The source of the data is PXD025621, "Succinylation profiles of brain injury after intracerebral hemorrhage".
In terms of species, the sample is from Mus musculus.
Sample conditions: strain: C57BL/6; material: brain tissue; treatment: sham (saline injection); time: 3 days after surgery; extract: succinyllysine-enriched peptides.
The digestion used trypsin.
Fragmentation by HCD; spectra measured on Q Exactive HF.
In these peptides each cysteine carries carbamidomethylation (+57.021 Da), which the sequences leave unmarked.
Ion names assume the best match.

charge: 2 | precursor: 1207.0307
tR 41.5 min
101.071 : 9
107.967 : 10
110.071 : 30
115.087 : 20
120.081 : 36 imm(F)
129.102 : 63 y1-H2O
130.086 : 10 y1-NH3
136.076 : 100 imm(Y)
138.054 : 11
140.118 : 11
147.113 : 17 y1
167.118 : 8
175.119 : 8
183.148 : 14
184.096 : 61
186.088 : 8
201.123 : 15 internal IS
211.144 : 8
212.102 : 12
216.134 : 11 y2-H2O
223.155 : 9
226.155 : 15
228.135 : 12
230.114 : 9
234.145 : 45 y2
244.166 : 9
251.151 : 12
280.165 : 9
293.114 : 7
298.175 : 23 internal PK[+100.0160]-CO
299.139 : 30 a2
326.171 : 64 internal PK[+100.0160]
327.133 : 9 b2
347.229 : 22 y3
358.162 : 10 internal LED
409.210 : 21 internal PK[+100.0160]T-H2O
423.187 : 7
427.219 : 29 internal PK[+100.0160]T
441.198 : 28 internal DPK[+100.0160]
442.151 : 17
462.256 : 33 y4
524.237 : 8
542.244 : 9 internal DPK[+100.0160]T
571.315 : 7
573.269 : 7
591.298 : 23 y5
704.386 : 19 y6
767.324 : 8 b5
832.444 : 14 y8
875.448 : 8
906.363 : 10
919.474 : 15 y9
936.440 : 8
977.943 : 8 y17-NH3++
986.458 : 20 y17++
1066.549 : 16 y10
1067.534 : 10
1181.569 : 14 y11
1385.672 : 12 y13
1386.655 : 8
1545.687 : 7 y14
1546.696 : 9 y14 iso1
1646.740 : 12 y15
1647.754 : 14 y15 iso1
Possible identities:
1. YYDPK[+100.0160]TCGFDFSGALEDISK - 0.99
Molecular formula: C108H153N23O38S
Calculated mass: 2412.0468 Da
Precursor error: +0.0 ppm
Intensity explained: 67%
Backbone bonds with an ion: 15 of 19
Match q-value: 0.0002
From protein: Aspartate aminotransferase, mitochondrial (Got2, P05202)
Order taken from the database: P4-K5, G8-F9, G13-A14